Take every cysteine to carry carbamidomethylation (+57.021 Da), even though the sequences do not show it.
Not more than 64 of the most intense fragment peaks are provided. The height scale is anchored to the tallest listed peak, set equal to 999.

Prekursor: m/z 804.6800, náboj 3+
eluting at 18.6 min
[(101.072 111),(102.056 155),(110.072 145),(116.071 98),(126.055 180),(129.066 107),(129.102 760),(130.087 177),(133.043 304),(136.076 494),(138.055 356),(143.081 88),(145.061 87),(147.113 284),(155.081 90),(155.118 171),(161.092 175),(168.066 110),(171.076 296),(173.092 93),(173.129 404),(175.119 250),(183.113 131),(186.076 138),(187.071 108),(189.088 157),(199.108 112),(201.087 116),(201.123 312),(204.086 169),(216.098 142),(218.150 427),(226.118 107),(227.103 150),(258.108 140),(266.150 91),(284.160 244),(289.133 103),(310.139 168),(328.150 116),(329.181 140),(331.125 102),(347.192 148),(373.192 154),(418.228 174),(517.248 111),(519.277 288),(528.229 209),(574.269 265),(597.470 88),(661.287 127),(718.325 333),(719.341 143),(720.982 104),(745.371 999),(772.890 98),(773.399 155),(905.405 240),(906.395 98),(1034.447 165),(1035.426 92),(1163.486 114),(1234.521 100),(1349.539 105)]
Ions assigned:
147.113,y1
218.150,y2
347.192,y3
418.228,y4
519.277,y5
745.371,y7
373.192,y7²⁺
905.405,y8
1034.447,y9
1163.486,y10
1234.521,y11
1349.539,y12
201.123,b2
129.102,y1-H2O
130.087,y1-NH3
329.181,y3-H2O
183.113,b2-H2O
284.160,b3-H2O
173.129,a2
258.108,int(DAA)
310.139,int(PET-H2O)
328.150,int(PET)
331.125,int(SQD)
528.229,int(PETAE)
101.072,Imm-Q
102.056,Imm-E
133.043,Imm-C(cam)
Proposed sequence: LSTSQDAACKDAEECPETAEAK isolated at M+1 (confidence 60%) / LSTSQ[Deamidated]DAACKDAEECPETAEAK (confidence 30%)
Either deamidation, or the instrument picked a heavier isotope.
Source protein: Serine/threonine-protein phosphatase 6 regulatory subunit 3 (PPP6R3, Q5H9R7)
Protein positions: 822-843
Protein's organism: Homo sapiens

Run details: The analysed material came from Homo sapiens. The sample: material: breast tumor biopsy tissue; clinical group: breast adenocarcinoma. Enzyme: trypsin. Precursors were fragmented using HCD.